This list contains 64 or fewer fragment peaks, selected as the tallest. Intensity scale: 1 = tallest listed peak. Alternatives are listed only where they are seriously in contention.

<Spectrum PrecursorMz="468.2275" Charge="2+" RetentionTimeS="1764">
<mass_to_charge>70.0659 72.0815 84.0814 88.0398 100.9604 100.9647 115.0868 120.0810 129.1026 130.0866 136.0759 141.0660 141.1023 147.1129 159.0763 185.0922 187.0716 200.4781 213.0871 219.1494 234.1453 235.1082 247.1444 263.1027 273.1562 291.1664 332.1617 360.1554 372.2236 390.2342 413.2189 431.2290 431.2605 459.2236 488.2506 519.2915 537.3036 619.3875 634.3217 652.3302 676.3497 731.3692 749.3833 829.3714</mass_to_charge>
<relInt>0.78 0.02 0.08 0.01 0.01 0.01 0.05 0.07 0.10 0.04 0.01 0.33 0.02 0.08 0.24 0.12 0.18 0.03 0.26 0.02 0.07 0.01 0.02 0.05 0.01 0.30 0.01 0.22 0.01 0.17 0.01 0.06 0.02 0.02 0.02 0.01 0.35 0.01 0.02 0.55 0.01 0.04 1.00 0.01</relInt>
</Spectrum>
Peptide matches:
1. ADPDFVGSK	confident, 99%
Mods: none
Elemental formula: C41H62N10O15
Precursor error: +0.9 ppm
Intensity explained: 88%
Bond coverage: 7 of 8
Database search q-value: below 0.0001
Annotated peaks: 749.3833 y(7)+, 70.0659 Imm-P, 652.3302 y(6)+, 537.3036 y(5)+, 291.1664 y(3)+, 213.0871 int DP, 159.0763 a(2)+, 360.1554 int PDF, 187.0716 b(2)+, 390.2342 y(4)+, 185.0922 int DP-CO, 129.1026 y(1)-H2O+, 147.1129 y(1)+, 84.0814 Imm-K-NH3, 120.0810 Imm-F, 234.1453 y(2)+, 263.1027 int DF, 130.0866 y(1)-NH3+, 731.3692 y(7)-H2O+, 459.2236 precursor-H2O++, 247.1444 int FV, 219.1494 int FV-CO, 72.0815 Imm-V, 634.3217 y(6)-H2O+, 519.2915 y(5)-H2O+, 235.1082 int DF-CO, 273.1562 y(3)-H2O+, 372.2236 y(4)-H2O+, 88.0398 Imm-D

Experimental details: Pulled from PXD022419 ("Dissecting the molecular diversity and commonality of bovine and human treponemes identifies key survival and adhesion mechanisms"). The sample: organism: Treponema phagedenis; material: cell pellet. Enzyme: trypsin. Spectra were acquired on Q Exactive.